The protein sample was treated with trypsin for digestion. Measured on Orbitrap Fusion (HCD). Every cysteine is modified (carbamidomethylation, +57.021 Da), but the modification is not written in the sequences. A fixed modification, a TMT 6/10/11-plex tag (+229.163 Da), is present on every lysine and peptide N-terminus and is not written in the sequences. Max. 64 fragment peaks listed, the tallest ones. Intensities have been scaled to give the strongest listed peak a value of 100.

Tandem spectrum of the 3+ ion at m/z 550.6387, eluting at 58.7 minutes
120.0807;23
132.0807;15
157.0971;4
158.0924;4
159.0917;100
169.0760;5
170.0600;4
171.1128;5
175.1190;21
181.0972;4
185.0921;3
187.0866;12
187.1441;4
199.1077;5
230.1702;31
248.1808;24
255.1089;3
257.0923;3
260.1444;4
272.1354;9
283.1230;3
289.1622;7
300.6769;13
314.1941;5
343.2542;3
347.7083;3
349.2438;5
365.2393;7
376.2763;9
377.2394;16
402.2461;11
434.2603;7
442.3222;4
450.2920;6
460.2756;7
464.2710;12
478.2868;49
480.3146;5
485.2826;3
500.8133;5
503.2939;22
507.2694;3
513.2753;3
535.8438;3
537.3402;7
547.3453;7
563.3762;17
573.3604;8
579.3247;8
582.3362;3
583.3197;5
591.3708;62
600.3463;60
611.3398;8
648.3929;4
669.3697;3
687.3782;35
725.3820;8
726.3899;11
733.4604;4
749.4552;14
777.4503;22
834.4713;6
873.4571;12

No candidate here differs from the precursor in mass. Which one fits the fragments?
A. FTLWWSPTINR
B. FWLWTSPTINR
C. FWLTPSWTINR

FTLWWSPTINR, choice A. Matching the b and y ions to the spectrum gives 12 for A, 8 for B and 7 for C.

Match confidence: 0.99
Fragment assignments: 159.0917 W immonium, 591.3708 b3, 600.3463 y5, 478.2868 b2, 687.3782 y6, 230.1702 intact tag, 120.0807 F immonium, 503.2939 y4, 777.4503 b4, 175.1190 y1, 563.3762 a3, 377.2394 b1, 749.4552 a4, 300.6769 y5^2+, 873.4571 y7, 402.2461 y3, 272.1354 y2-NH3, 573.3604 b3-H2O, 460.2756 b2-H2O, 289.1622 y2, 450.2920 a2, 349.2438 a1, 171.1128 int PT-CO, 583.3197 y5-NH3, 199.1077 int PT, 181.0972 int PT-H2O, 158.0924 y1-NH3, 157.0971 int SP-CO, 582.3362 y5-H2O, 485.2826 y4-H2O, 185.0921 int SP, 669.3697 y6-H2O